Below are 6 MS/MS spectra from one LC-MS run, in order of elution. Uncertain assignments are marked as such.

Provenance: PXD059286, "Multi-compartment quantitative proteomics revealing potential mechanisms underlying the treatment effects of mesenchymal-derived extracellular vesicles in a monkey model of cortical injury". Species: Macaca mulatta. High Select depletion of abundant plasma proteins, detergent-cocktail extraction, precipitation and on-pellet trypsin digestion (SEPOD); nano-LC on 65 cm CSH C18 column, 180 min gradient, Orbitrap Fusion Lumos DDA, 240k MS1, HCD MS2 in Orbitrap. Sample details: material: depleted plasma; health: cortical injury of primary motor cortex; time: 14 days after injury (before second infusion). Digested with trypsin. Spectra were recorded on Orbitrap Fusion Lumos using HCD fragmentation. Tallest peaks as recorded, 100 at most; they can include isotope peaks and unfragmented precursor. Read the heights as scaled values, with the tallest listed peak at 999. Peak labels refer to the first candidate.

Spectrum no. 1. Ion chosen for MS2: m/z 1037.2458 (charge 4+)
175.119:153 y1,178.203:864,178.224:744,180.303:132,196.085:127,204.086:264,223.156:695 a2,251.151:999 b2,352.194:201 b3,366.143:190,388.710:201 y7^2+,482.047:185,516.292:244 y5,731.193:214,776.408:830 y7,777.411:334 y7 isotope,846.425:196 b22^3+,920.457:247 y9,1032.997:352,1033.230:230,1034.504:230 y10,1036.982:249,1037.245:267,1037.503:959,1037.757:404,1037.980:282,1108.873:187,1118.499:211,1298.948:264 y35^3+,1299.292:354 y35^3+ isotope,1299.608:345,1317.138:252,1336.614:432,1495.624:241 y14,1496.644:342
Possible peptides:
- HLTSPC[Carbamidomethyl]KDINTFVHGNRHHITAIC[Carbamidomethyl]GDENGSPYGGNLR selected as M+1, probable, 85%
Formula: C175H270N58O56S2
Calculated mass: 4143.9504 Da
Bond coverage: 9 of 36
Observed mass: 4144.954 Da (M+1 peak)

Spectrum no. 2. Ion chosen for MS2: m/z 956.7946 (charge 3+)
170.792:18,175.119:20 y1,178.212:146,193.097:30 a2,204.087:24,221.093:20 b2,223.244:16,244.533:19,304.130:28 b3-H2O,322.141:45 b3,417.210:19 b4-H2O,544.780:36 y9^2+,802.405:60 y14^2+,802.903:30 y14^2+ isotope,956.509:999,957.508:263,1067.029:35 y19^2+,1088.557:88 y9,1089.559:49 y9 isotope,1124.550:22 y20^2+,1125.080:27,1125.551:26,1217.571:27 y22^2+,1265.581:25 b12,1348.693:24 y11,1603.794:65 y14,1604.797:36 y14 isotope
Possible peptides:
- GYTLADN[Deamidated]GKAC[Carbamidomethyl]IPTGPYPC[Carbamidomethyl]GKQTLER, probable, 90%
Formula: C123H194N34O41S2
Calculated mass: 2867.3582 Da
Precursor mass error: +1.3 ppm
Bond coverage: 9 of 25
Observed mass: 2867.362 Da

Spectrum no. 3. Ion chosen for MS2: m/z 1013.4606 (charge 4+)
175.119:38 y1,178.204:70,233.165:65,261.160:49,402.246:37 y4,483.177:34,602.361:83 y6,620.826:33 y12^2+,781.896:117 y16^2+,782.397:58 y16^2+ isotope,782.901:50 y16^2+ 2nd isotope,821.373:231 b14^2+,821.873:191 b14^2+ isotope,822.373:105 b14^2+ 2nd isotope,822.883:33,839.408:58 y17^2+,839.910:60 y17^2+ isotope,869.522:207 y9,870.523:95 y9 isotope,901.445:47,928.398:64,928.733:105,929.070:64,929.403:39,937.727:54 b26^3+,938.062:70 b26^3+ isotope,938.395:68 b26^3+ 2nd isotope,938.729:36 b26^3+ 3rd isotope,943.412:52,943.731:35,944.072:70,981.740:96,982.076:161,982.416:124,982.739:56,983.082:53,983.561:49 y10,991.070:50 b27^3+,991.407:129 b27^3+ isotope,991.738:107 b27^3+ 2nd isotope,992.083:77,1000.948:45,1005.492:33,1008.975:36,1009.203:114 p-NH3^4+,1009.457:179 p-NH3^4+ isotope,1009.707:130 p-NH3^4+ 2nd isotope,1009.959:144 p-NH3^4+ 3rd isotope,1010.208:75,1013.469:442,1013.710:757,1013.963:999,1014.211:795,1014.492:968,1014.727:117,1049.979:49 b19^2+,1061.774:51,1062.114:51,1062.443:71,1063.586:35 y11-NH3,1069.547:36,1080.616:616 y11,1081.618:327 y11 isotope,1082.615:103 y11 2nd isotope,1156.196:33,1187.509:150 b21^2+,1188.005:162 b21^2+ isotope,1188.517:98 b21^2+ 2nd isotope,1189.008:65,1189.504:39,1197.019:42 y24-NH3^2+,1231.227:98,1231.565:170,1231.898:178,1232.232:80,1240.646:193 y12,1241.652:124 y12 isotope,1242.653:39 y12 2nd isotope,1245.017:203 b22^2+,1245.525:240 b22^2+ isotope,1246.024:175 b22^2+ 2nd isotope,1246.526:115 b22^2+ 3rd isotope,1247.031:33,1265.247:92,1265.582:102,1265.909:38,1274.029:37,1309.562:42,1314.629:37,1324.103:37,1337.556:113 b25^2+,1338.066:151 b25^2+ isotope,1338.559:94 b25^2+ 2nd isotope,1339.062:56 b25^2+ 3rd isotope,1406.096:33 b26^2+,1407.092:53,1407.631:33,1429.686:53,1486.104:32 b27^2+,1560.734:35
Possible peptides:
- GSPVRQC[Carbamidomethyl]RPNGMWDGETAVC[Carbamidomethyl]DN[Deamidated]GAGHC[Carbamidomethyl]PNPGISLGAVR, probable, 90%
Formula: C165H260N56O56S4
Calculated mass: 4049.8102 Da
Precursor mass error: +0.8 ppm
Bond coverage: 12 of 37
Observed mass: 4049.813 Da

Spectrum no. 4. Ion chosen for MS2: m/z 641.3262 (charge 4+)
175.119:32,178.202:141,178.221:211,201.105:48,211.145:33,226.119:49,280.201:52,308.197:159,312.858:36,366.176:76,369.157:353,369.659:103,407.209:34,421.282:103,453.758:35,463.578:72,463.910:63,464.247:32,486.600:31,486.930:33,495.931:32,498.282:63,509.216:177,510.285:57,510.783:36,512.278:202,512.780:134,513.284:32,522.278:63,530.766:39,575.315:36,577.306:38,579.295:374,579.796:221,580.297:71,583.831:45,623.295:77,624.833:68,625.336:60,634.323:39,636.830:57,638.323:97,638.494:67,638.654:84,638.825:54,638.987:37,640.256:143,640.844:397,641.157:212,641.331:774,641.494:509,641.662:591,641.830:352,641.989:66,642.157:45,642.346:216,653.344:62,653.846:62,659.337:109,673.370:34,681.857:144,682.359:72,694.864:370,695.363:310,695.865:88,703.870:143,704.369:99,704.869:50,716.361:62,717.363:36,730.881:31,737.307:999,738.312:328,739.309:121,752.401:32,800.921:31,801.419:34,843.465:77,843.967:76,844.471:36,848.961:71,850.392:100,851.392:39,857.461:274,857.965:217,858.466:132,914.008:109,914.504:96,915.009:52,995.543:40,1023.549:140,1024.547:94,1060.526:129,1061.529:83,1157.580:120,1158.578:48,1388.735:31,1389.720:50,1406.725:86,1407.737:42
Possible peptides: no peptide assigned
Observed mass: 2561.276 Da

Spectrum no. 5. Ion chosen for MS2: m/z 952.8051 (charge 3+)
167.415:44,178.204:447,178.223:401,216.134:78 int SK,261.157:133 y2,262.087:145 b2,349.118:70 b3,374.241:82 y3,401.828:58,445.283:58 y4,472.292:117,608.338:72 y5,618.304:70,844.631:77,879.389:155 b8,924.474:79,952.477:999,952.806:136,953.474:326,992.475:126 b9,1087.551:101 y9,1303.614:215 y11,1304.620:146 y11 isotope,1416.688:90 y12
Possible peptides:
- TC[Carbamidomethyl]SKSSIDIKNGFISESQYTYALNK selected as M+2, probable, 85%
Formula: C124H196N32O43S
Calculated mass: 2853.3855 Da
Bond coverage: 11 of 24
Observed mass: 2855.393 Da (M+2 peak)

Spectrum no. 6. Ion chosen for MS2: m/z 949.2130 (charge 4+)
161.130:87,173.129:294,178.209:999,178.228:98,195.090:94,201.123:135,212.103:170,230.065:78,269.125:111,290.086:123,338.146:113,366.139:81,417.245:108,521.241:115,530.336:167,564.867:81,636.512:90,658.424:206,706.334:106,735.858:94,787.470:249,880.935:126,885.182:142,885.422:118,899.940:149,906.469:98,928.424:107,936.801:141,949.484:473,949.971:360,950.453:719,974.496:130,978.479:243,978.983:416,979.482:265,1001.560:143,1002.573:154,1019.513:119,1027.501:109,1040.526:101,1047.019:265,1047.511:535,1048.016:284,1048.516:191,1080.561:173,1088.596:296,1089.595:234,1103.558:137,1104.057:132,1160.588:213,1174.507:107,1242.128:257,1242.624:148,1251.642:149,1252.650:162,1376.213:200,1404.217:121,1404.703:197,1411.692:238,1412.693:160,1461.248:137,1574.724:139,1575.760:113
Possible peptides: unknown
Observed mass: 3792.823 Da